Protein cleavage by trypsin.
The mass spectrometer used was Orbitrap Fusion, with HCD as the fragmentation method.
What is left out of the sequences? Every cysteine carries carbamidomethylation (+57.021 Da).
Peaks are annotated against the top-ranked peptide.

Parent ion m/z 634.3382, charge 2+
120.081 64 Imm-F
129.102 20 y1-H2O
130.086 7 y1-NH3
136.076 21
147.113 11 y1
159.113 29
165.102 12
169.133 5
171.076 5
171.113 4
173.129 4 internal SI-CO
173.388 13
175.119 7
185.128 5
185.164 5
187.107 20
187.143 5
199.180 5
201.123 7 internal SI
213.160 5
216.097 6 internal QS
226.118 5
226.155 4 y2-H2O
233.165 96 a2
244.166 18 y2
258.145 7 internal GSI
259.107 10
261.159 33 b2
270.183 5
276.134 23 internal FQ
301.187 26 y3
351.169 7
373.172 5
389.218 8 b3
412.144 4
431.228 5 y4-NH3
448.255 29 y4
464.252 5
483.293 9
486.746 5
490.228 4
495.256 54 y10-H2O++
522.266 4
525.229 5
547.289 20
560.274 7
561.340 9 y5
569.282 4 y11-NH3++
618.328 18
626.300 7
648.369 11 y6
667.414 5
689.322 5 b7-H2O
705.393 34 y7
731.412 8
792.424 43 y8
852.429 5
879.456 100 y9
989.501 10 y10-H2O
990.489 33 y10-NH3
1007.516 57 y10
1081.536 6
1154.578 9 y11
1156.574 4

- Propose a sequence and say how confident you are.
  #1 IFQSSGSIFGPK [firm]

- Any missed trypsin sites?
  None.

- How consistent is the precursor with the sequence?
  Since the calculated m/z is 634.3377, the error works out to +0.8 ppm.

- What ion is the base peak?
  Identity of m/z 879.456: y9 - the last 9 residues (SSGSIFGPK), charge 1+.

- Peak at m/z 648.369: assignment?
  The signal at m/z 648.369 corresponds to y6, namely the last 6 residues (SIFGPK), charge 1+.